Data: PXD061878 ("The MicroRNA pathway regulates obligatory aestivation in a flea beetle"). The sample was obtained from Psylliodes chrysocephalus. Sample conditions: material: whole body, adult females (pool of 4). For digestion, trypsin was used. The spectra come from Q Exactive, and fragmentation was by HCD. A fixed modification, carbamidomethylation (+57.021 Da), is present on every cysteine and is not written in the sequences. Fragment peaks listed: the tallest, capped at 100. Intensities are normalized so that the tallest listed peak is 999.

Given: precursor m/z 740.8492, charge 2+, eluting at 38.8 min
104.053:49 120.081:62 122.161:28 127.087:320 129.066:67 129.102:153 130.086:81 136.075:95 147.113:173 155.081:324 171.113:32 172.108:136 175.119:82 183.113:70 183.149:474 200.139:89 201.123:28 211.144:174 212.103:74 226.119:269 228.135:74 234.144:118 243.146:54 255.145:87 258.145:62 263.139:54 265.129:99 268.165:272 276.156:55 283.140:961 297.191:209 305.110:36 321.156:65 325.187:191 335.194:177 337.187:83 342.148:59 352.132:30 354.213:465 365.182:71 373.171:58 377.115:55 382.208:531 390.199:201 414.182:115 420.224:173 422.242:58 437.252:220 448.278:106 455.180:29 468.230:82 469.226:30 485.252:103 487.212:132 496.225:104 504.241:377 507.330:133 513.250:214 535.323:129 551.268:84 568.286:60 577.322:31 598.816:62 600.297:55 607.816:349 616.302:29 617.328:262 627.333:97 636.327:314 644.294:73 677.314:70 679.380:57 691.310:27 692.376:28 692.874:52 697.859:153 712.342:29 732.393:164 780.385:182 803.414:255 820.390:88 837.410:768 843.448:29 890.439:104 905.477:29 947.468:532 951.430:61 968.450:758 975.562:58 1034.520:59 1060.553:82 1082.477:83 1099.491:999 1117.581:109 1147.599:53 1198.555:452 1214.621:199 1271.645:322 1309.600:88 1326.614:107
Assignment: GPQVMMGYLNNEK
Confidence in the match: confident
Other possibilities: nothing close
Error: -0.8 ppm | Bond coverage: 12 of 12 | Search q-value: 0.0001 | Organism: Psylliodes chrysocephalus | Observed mass: 1479.684 Da | Stretches of unproven order: none
Labelled peaks: 104.053 is imm. M, 127.087 is a2, 129.102 is y1-H2O, 130.086 is y1-NH3, 136.075 is imm. Y, 147.113 is y1, 155.081 is b2, 200.139 is internal QV-CO, 226.119 is internal PQ, 228.135 is internal QV, 255.145 is a3, 258.145 is y2-H2O, 265.129 is b3-H2O, 276.156 is y2, 283.140 is b3, 325.187 is internal PQV, 352.132 is internal MGY, 354.213 is a4, 365.182 is b4-NH3, 373.171 is y3-NH3, 382.208 is b4, 390.199 is y3, 485.252 is a5, 487.212 is y4-NH3, 496.225 is b5-NH3, 504.241 is y4, 513.250 is b5, 600.297 is y5-NH3, 617.328 is y5, 644.294 is b6, 712.342 is y12(2+), 780.385 is y6, 820.390 is y7-NH3, 837.410 is y7, 951.430 is y8-NH3, 968.450 is y8, 1099.491 is y9, 1198.555 is y10, 1309.600 is y11-NH3, 1326.614 is y11